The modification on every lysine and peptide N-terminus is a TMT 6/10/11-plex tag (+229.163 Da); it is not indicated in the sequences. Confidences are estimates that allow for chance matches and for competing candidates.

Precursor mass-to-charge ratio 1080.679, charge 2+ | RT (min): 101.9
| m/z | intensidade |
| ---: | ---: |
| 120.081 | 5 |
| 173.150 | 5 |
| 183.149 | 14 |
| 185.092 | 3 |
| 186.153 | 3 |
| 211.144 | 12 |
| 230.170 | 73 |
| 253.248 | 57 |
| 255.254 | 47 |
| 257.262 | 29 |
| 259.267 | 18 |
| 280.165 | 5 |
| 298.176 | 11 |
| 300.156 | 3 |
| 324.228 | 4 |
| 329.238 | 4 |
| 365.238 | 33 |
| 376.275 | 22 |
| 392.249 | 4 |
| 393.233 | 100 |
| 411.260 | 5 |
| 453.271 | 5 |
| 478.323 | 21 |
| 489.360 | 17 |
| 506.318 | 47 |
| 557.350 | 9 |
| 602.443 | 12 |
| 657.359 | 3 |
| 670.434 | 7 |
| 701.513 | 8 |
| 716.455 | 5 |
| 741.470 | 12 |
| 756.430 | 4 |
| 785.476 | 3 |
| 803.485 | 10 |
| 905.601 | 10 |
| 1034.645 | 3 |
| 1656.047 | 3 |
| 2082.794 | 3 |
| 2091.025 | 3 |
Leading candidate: YIPISPILEGFVILK (firm, 99%)
Mods: only the fixed ones
Formula: C101[13C]8H176N18[15N]2O24
Calculated mass: 2159.3375 Da
Explained intensity: 69%
Bond coverage: 10 of 14
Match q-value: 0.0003
Protein match: 26S proteasome non-ATPase regulatory subunit 2 homolog (KIW84_073756, A0A9D4VQC8)
Residues: 864-878
Observed mass: 2159.343 Da
Stretches of unproven order: P3-I4, P6-L8, G10-F11
Labelled peaks:
120.081 imm. F
183.149 internal IP-CO
185.092 internal SP
211.144 internal IP
230.170 intact tag
280.165 internal PIS-H2O
298.176 internal PIS
300.156 internal LEG
324.228 internal IPI
365.238 a1
376.275 y1
393.233 b1
411.260 internal IPIS
453.271 internal PILE
478.323 a2
489.360 y2
506.318 b2
602.443 y3
657.359 internal PILEGF
670.434 y10-H2O++
701.513 y4
716.455 b4
785.476 b5-H2O
803.485 b5
905.601 y6
1034.645 y7

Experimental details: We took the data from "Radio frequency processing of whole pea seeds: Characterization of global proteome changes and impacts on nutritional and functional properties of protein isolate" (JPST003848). The sample material stems from Lathyrus oleraceus subsp. oleraceus. The sample: material: seed protein isolate. Enzyme used for proteolysis: trypsin. The measurements were made on Q Exactive.